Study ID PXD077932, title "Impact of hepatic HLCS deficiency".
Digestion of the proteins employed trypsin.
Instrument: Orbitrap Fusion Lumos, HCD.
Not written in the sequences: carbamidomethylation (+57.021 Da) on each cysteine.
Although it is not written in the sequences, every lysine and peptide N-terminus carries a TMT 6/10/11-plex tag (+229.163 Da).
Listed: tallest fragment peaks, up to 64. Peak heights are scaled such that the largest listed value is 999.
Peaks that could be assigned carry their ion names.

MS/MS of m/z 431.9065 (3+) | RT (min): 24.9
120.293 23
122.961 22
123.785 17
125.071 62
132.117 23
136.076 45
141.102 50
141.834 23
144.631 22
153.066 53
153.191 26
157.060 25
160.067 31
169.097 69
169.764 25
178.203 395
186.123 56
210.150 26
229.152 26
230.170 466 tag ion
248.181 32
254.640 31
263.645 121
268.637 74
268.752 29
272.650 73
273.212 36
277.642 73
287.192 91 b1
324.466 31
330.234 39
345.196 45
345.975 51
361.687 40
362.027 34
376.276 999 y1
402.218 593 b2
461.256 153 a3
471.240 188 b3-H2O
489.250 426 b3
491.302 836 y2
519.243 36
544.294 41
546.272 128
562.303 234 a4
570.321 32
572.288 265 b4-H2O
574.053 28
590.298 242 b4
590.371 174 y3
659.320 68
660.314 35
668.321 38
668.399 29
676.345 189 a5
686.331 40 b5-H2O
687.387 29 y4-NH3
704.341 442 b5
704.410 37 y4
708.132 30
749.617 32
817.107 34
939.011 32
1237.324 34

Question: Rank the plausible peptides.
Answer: GDSTNVDK (prob. 0.99)